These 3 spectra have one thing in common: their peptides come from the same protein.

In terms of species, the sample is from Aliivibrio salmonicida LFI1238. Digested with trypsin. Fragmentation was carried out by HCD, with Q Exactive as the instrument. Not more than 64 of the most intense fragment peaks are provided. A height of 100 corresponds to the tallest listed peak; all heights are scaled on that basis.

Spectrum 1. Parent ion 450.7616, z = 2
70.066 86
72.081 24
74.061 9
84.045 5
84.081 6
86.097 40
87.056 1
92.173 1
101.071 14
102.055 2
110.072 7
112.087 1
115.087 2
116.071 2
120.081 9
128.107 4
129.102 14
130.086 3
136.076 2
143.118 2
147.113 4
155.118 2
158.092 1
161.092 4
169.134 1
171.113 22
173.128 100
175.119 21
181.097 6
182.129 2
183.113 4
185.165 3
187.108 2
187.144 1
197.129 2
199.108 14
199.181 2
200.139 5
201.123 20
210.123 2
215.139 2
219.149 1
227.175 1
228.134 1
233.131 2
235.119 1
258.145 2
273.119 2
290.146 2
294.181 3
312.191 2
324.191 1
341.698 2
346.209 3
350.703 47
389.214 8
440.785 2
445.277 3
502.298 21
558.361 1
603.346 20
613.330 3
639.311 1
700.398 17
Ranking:
1. TVPTLVDR (confidence 99%)
Matched peaks: 175.119 = y1 | 290.146 = y2 | 389.214 = y3 | 502.298 = y4 | 603.346 = y5 | 700.398 = y6 | 350.703 = y6++ | 201.123 = b2 | 158.092 = y1-NH3 | 273.119 = y2-NH3 | 341.698 = y6-H2O++ | 183.113 = b2-H2O | 74.061 = a1 | 173.128 = a2 | 169.134 = int. VP-CO | 171.113 = int. PT-CO | 181.097 = int. PT-H2O | 187.144 = int. TL-CO | 197.129 = int. VP | 199.108 = int. PT | 215.139 = int. TL | 294.181 = int. PTL-H2O | 312.191 = int. PTL | 70.066 = imm. P | 72.081 = imm. V | 86.097 = imm. L/I | 112.087 = imm. R-NH3

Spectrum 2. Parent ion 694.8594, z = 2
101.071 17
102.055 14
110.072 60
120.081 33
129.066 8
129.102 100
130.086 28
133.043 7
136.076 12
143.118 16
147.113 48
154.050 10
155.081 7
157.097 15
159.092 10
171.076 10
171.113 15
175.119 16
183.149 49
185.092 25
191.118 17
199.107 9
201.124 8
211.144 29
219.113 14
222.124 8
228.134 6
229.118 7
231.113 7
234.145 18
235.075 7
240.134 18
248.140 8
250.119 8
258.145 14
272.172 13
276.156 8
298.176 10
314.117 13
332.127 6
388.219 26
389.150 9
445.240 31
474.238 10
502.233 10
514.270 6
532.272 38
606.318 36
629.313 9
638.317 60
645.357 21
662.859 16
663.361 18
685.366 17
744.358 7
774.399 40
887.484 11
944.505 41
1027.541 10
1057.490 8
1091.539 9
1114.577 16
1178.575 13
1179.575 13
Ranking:
1. LPSM[+15.9949]GIELSGPGSK (confidence 99%)
Matched peaks: 147.113 = y1 | 234.145 = y2 | 388.219 = y4 | 445.240 = y5 | 532.272 = y6 | 645.357 = y7 | 774.399 = y8 | 887.484 = y9 | 944.505 = y10 | 1091.539 = y11 | 1178.575 = y12 | 638.317 = y13++ | 211.144 = b2 | 298.176 = b3 | 502.233 = b5 | 744.358 = b7 | 129.102 = y1-H2O | 130.086 = y1-NH3 | 1027.541 = y11-CH4SO | 1114.577 = y12-CH4SO | 606.318 = y13-CH4SO++ | 629.313 = y13-H2O++ | 183.149 = a2 | 474.238 = a5 | 662.859 = p-CH4SO++ | 143.118 = int. GI-CO | 155.081 = int. GP | 157.097 = int. PS-CO | 171.113 = int. GI | 185.092 = int. PS | 201.124 = int. LS | 235.075 = int. SM[+15.9949] | 240.134 = int. LSG-H2O | 258.145 = int. LSG | 314.117 = int. PSM[+15.9949]-H2O | 332.127 = int. PSM[+15.9949] | 389.150 = int. PSM[+15.9949]G | 102.055 = imm. E | 663.361 = p-CH4SO++ M+1 | 1179.575 = y12 M+1

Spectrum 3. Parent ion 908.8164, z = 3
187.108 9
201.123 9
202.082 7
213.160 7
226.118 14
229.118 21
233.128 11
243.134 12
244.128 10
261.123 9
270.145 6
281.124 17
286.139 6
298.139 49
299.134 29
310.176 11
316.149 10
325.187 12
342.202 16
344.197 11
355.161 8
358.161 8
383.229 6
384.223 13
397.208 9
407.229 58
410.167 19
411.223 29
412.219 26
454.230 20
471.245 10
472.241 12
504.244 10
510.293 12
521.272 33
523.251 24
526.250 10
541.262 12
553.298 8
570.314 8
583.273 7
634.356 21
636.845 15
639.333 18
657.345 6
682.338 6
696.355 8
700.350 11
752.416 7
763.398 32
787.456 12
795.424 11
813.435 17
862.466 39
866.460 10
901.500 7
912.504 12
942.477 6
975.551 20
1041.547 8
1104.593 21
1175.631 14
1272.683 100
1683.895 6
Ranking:
1. GVSVEVELVEPSNLPAELVELNPYK (confidence 99%)
Matched peaks: 310.176 = y2 | 407.229 = y3 | 521.272 = y4 | 634.356 = y5 | 763.398 = y6 | 862.466 = y7 | 975.551 = y8 | 1104.593 = y9 | 1175.631 = y10 | 1272.683 = y11 | 636.845 = y11++ | 1683.895 = y15 | 244.128 = b3 | 472.241 = b5 | 700.350 = b7 | 813.435 = b8 | 912.504 = b9 | 1041.547 = b10 | 504.244 = y4-NH3 | 226.118 = b3-H2O | 325.187 = b4-H2O | 454.230 = b5-H2O | 553.298 = b6-H2O | 682.338 = b7-H2O | 795.424 = b8-H2O | 187.108 = int. VS | 201.123 = int. VE-CO | 202.082 = int. SN | 213.160 = int. LV | 229.118 = int. VE | 233.128 = int. PY-CO | 243.134 = int. EL | 261.123 = int. PY | 281.124 = int. PSN-H2O | 298.139 = int. PAE | 299.134 = int. PSN | 316.149 = int. SVE | 342.202 = int. VEL | 358.161 = int. EVE | 411.223 = int. LPAE | 412.219 = int. PSNL | 471.245 = int. EVEL | 510.293 = int. PAELV | 639.333 = int. PAELVE

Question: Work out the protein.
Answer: Stringent starvation protein A (sspA, B6ELJ0).

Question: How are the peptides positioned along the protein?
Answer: GVSVEVELVEPSNLPAELVELNPYK (33-57), TVPTLVDR (58-65), LPSMGIELSGPGSK (178-191).

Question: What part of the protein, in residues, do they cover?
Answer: 47 of 221 residues (21%).